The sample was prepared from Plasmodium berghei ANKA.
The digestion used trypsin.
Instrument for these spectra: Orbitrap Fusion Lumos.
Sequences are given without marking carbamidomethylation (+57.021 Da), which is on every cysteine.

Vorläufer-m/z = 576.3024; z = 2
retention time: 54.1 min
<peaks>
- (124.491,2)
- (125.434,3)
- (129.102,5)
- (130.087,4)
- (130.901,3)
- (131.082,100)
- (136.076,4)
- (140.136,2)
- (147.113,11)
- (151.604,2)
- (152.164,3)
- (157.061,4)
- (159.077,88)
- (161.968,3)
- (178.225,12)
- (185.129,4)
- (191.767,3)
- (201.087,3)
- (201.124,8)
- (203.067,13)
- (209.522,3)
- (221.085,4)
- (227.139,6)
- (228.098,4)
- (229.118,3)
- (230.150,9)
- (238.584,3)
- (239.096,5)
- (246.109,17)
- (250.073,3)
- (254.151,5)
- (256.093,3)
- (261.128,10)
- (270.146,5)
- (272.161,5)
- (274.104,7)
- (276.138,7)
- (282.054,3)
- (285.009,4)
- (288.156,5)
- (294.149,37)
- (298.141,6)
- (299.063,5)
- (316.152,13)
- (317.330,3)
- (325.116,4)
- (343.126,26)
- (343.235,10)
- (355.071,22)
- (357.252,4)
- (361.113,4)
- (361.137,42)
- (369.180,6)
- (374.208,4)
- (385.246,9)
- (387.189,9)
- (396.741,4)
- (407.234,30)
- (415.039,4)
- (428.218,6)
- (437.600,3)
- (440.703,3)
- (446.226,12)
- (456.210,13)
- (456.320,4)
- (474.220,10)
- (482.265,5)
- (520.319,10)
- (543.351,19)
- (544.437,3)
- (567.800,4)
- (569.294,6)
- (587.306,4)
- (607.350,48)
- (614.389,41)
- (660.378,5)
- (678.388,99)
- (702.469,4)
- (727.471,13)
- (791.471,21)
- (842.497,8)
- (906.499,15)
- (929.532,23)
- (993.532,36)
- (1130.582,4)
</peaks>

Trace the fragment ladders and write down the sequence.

In neutral form, the 2+ precursor at m/z 576.3024 has a mass of 1150.590 Da.

y ions, from the C-terminus, starting at water plus a proton (19.018):
y1 147.113: +128.095 = K
y2 294.149: +147.036 = M(+15.99)
y3 407.234: +113.085 = L/I
y4 520.319: +113.085 = L/I
y5 607.350: +87.031 = S
y6 678.388: +71.038 = A
y7 791.471: +113.083 = L/I
y8 906.499: +115.028 = D
y9 993.532: +87.033 = S
Step from the final y ion to the whole peptide (MH+): 158.07 = a mass that would fit A + S, or G + T

b series, read from the N-terminus, starting from a proton (1.007):
b2 159.077: +158.070 = a mass that would fit A + S, or G + T
b3 246.109: +87.032 = S
b4 361.137: +115.028 = D
b5 474.220: +113.083 = L/I

From these steps alone: [gap 158.070]SDLASLLM[+15.9949]K. L = Leu or Ile.

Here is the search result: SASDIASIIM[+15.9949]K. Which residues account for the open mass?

SA weighs 158.069, for the gap of 158.070.
The whole peptide comes to 1150.590 Da, against 1150.590 measured.

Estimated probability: 99%
Peak assignments:
y1-H2O 129.10
y1-NH3 130.09
a2 131.08
y1 147.11
b2 159.08
IA internal 185.13
SI internal 201.12
SD internal 203.07
b3-H2O 228.10
DI internal 229.12
y2-CH4SO 230.15
b3 246.11
IAS-H2O internal 254.15
ASD-H2O internal 256.09
IM[+15.9949] internal 261.13
IAS internal 272.16
ASD internal 274.10
y2-H2O 276.14
y2 294.15
SDI-H2O internal 298.14
SDI internal 316.15
b4-H2O 343.13
y3-CH4SO 343.24
b4 361.14
IASI internal 385.25
ASDI internal 387.19
y3 407.23
a5 446.23
b5-H2O 456.21
y4-CH4SO 456.32
b5 474.22
y4 520.32
y5-CH4SO 543.35
y5 607.35
y6-CH4SO 614.39
y6-H2O 660.38
y6 678.39
y7-CH4SO 727.47
y7 791.47
y8-CH4SO 842.50
y8 906.50
y9-CH4SO 929.53
y9 993.53